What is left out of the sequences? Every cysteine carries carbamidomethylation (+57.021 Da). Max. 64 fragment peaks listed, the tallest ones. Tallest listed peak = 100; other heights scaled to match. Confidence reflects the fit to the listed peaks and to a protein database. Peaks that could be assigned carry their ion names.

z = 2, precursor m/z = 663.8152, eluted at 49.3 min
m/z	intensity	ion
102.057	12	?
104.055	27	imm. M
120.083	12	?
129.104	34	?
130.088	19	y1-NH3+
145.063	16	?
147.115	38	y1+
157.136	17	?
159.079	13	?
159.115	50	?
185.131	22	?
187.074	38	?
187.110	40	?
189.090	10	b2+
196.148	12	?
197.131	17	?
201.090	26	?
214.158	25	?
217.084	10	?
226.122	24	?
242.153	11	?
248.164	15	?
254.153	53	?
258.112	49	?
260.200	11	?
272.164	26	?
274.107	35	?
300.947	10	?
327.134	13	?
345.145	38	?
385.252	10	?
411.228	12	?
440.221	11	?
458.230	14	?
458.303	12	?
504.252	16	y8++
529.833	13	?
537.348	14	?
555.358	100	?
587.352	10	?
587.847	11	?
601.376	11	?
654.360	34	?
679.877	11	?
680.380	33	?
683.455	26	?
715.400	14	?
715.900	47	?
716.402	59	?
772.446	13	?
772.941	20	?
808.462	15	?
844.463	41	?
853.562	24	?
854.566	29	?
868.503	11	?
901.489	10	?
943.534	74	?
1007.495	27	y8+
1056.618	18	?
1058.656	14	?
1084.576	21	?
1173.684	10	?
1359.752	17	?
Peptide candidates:
  STMPDGLYEWK - 90%
Calculated mass: 1325.5962 Da
Intensity explained: 9%
Bonds covered: 3 of 10
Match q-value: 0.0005

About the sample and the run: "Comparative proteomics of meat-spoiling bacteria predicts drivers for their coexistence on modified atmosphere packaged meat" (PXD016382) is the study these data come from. Five meat-spoiling bacteria (Brochothrix thermosphacta and four lactic acid bacteria of the genera Carnobacterium and Leuconostoc) were grown in a meat simulation medium under constant aeration with air, 100% N2, 30% CO2/70% O2 or 30% CO2/70% N2. The study asks how oxygen and carbon dioxide reshape each species' proteome, using label-free quantitative proteomics of exponential-phase cells from triplicate cultures. Experimental condition: material: bacterial cells; medium: meat simulation medium; time: exponential growth phase. Digestion enzyme: trypsin. Acquisition details: instrument Q Exactive HF-X, fragmentation HCD.